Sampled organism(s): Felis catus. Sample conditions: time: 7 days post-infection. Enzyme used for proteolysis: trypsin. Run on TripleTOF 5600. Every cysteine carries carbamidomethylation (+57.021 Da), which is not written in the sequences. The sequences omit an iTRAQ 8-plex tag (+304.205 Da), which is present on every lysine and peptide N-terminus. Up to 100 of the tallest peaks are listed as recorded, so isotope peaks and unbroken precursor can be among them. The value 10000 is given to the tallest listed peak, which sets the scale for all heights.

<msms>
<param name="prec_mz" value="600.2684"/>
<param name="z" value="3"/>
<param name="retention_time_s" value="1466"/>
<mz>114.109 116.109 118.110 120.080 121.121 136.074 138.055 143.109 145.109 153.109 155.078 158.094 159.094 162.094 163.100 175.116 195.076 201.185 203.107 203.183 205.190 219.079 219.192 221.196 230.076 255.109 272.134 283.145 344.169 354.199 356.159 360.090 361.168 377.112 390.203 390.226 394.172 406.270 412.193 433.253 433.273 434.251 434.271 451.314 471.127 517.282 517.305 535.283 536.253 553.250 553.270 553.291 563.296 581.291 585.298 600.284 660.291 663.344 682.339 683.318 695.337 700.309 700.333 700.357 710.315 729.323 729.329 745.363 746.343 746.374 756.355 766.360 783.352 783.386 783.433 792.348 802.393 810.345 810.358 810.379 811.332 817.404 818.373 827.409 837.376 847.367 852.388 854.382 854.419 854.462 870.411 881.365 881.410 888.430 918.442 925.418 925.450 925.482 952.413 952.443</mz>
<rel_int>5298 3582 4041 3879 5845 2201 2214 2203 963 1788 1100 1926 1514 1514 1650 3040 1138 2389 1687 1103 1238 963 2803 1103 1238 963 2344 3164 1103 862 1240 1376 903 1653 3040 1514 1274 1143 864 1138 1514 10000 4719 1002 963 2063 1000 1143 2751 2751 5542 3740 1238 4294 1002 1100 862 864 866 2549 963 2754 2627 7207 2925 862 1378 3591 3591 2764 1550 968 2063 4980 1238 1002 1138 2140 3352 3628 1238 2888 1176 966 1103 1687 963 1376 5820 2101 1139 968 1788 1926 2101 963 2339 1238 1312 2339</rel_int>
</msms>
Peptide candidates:
- EM(+15.99)NDAAM(+15.99)FYTNR (99%)
PTMs: oxidation on M2 and oxidation on M7
Formula: C68[13C]7H115N20[15N]O26S2
Theoretical neutral mass: 1797.7969 Da
Matched intensity: 38%
Taxon: Felis catus
Observed mass: 1797.783 Da
Peak annotations:
ion	m/z
b1	434.251
tag reporter	121.121
y4	553.270
tag reporter	114.109
b2	581.291
tag reporter	118.110
a2	553.291
tag reporter	116.109
b4	810.358
y1	175.116
y3	390.203
y4-NH3	536.253
y5	700.333
y5-NH3	683.318
y2-NH3	272.134
y8-CH4SO	925.450
b6	952.443
imm(Y)	136.074
y1-NH3	158.094
b6-CH4SO	888.430
b5	881.410
y6	847.367
int(M(+15.99)ND)	377.112
b4-H2O	792.348
b3	695.337
y5-H2O	682.339